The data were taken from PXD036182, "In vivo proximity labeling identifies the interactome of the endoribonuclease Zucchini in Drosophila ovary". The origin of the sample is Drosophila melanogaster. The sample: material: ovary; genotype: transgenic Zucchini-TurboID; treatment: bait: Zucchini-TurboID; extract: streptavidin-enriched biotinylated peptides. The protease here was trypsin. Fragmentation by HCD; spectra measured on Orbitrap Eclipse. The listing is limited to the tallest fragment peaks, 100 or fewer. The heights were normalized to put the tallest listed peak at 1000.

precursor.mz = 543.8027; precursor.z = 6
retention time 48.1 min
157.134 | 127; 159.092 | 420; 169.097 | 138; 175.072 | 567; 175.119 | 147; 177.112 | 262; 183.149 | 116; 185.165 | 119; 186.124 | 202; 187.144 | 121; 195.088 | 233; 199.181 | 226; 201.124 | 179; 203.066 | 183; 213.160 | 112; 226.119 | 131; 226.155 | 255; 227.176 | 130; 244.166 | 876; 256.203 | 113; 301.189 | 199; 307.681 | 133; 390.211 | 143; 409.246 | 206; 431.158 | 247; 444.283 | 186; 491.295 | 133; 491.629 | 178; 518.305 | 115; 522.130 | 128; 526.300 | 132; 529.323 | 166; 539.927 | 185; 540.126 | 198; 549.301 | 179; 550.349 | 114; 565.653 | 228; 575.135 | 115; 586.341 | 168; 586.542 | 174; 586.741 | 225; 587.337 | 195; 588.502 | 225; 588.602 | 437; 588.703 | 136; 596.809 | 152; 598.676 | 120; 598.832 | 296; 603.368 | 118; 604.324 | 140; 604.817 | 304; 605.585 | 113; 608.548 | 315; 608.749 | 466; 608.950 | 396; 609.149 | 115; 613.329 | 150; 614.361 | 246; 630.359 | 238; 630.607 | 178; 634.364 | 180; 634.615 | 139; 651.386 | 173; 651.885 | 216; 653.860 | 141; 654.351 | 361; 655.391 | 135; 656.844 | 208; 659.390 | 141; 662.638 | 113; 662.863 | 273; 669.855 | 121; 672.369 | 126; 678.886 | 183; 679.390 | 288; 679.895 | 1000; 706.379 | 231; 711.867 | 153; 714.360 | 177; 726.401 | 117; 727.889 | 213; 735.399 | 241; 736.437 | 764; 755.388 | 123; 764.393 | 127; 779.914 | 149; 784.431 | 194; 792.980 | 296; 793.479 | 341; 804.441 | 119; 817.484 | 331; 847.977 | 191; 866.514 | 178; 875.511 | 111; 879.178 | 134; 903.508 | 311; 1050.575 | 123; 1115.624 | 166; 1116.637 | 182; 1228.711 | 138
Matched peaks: 244.166: y2 +PK; 444.283: y4 +SL; 817.484: y7 +PYI; 409.246: y7 2+; 1116.637: y9 +NK[+57.0215]; 587.337: y10 2+ +G; 651.386: y11 2+ +K; 679.895: y12 2+ +G; 736.437: y13 2+ +I; 491.295: y13 3+; 792.980: y14 2+ +I; 866.514: y15 2+ +F; 203.066: b2 +DS; 714.360: b13 2+; 226.155: y2-H2O; 175.072: a2; 491.629: y13 3+ 13C; 651.885: y11 2+ 13C; 793.479: y14 2+ 13C
Top candidate: DSQGHVFATRLTNVFIIGKGNK[+57.0215]PYISLPK - 0.25; or DSQGHVFATRLTNVFIIGK[+57.0215]GNKPYISLPK - 0.15; or another sequence or form - 0.60
The peaks do not settle the modification site.
Precursor neutral mass: 3256.773 Da